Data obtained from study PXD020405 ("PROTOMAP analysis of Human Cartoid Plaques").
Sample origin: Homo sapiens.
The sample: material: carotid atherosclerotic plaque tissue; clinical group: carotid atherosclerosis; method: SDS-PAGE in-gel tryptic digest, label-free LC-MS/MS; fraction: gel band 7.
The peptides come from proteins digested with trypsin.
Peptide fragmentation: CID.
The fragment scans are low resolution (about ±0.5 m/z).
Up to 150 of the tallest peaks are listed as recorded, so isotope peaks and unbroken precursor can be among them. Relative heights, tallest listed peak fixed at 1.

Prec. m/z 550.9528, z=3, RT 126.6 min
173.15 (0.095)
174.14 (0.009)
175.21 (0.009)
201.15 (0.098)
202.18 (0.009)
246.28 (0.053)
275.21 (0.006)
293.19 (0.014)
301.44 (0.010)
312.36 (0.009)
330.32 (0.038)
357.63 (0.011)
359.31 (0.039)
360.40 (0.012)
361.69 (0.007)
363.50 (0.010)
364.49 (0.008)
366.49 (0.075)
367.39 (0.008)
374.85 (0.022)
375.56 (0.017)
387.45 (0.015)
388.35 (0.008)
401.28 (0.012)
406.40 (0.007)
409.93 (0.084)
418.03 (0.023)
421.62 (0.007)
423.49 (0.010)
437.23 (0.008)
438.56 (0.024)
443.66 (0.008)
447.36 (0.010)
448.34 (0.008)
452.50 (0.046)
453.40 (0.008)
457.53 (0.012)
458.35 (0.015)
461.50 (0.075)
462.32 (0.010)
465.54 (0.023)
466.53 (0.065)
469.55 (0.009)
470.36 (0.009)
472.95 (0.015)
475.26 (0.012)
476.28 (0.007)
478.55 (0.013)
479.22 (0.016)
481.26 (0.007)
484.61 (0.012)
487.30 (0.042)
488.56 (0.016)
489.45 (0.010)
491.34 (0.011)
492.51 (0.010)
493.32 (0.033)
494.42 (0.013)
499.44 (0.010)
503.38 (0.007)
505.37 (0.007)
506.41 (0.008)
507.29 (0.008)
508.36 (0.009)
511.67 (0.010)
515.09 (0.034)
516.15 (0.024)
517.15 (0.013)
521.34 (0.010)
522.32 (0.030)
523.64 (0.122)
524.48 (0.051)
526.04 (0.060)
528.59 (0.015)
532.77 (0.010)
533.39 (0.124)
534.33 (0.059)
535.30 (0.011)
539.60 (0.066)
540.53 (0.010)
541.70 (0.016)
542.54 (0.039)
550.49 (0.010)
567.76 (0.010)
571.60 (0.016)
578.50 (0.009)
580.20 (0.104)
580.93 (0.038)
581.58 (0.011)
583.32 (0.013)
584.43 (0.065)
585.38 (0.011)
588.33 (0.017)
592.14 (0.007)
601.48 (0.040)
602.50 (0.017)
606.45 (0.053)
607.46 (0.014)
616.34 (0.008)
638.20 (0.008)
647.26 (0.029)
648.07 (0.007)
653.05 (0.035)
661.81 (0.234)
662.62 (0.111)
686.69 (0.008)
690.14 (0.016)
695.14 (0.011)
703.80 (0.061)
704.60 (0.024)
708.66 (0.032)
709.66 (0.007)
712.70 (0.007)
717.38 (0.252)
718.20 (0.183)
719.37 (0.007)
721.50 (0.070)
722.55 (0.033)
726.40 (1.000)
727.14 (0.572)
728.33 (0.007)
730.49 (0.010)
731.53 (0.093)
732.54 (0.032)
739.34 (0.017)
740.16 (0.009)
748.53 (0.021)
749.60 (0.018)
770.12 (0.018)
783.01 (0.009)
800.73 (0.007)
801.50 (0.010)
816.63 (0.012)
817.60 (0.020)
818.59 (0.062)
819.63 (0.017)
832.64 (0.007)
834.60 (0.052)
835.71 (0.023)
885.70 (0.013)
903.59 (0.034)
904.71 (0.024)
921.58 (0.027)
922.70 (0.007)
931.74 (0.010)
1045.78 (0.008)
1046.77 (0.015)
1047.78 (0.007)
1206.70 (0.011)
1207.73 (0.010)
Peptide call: SLEYLDLS[Dehydrated]FNQIAR
Confidence in the match: 85%
Runners-up: none found
PTMs: dehydration on S8
Molecular formula: C75H115N19O23
Calculated mass: 1649.8413 Da
Error: -2.9 ppm
Matched intensity: 28%
Bond coverage: 11 of 13
Protein: Lumican (LUM, P51884)
Location: 185-198
Protein's organism: Homo sapiens
Neutral mass: 1649.837 Da
What each peak is:
| m/z | ion |
|---|---|
| 661.81 | y11 2+ |
| 523.64 | y9 2+ |
| 580.20 | y10 2+ |
| 201.15 | b2 |
| 173.15 | a2 |
| 731.53 | y6-NH3 |
| 721.50 | b6 |
| 584.43 | y5-NH3 |
| 526.04 | b9 2+ |
| 246.28 | y2 |
| 606.45 | b5 |
| 834.60 | b7 |
| 452.50 | b8 2+ |
| 487.30 | y4 |
| 601.48 | y5 |
| 359.31 | y3 |
| 330.32 | b3 |
| 903.59 | b8 |
| 493.32 | b4 |
| 722.55 | b6 isotope |
| 732.54 | y6-NH3 isotope |
| 904.71 | b8 isotope |
| 418.03 | b7 2+ |
| 835.71 | b7 isotope |
| 374.85 | y6 2+ |
| 748.53 | y6 |
| 602.50 | y5 isotope |
| 607.46 | b5 isotope |
| 494.42 | b4 isotope |
| 360.40 | y3 isotope |
| 585.38 | y5-NH3 isotope |